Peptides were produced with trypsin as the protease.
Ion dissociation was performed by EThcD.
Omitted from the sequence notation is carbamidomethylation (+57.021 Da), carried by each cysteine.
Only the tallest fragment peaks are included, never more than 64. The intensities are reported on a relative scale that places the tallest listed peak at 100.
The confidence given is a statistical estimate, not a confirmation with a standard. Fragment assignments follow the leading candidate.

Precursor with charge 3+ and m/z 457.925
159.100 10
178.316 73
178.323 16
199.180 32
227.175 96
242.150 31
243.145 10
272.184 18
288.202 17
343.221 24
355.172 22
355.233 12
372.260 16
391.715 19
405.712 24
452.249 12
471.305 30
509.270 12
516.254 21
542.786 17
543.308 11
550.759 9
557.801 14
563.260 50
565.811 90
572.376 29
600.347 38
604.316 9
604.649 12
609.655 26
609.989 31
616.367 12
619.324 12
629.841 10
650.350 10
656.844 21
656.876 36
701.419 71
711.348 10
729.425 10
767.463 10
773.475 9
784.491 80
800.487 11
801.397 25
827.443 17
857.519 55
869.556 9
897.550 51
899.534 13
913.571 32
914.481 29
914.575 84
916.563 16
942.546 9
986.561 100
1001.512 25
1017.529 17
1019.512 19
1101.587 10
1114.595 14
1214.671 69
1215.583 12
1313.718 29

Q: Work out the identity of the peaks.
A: {"288.202": "y2", "1017.529": "y8", "509.270": "y8 2+", "565.811": "y9 2+", "629.841": "y10 2+", "159.100": "z1", "272.184": "z2", "516.254": "z4", "801.397": "z6", "914.481": "z7", "1001.512": "z8", "1114.595": "z9", "557.801": "z9 2+", "242.150": "b2", "355.233": "b3", "542.786": "b9 2+", "372.260": "c3", "572.376": "c5", "701.419": "c6", "857.519": "c7", "986.561": "c8", "1101.587": "c9", "1214.671": "c10", "452.249": "p-NH3 3+"}

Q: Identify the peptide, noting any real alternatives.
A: LQLSLEREDIR (prob. 0.99)

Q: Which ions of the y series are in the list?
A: y2, y8, y9 and y10.

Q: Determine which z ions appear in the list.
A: z1, z2, z4, z6, z7, z8 and z9.